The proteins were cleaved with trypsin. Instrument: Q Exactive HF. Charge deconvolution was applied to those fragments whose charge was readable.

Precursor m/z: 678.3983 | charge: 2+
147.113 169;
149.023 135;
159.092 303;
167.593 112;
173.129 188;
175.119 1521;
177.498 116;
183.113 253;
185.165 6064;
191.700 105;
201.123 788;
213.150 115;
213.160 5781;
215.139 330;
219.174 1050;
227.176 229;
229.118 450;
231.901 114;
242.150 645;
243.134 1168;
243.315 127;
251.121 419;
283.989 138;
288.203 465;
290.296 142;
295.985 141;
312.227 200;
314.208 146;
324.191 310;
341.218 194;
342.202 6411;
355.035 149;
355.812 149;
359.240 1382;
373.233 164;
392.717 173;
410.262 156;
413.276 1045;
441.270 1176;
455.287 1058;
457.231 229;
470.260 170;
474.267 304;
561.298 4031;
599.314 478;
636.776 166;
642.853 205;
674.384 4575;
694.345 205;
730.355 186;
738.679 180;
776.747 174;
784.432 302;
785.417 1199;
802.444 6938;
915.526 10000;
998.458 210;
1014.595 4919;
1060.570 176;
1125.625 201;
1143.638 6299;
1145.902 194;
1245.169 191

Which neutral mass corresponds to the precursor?
Multiplying (m/z − 1.00728) by 2 gives a neutral mass of 1354.782 Da.

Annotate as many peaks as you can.
175.119 y1+ | 288.203 y2+ | 359.240 y3+ | 474.267 y4+ | 561.298 y5+ | 674.384 y6+ | 802.444 y7+ | 915.526 y8+ | 1014.595 y9+ | 1143.638 y10+ | 213.160 b2+ | 342.202 b3+ | 441.270 b4+ | 784.432 y7-H2O+ | 785.417 y7-NH3+ | 392.717 y7-H2O++ | 1125.625 y10-H2O+ | 324.191 b3-H2O+ | 185.165 a2+ | 314.208 a3+ | 413.276 a4+ | 173.129 int(LS-CO) | 183.113 int(LS-H2O) | 201.123 int(LS) | 215.139 int(LE-CO) | 229.118 int(EV) | 242.150 int(LQ) | 243.134 int(LE) | 341.218 int(VLQ) | 455.287 int(LEVL) | 470.260 int(EVLQ)

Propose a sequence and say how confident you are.
VLEVLQLSDALR
Estimated confidence: 0.99

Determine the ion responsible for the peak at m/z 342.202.
m/z 342.202 is identified as b3+, representing the first 3 residues (VLE), charge 1+.

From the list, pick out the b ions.
b2, b3 and b4.

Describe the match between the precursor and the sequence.
Calculation gives m/z 678.3983, hence an error of 0.0 ppm.

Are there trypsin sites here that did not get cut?
None were missed.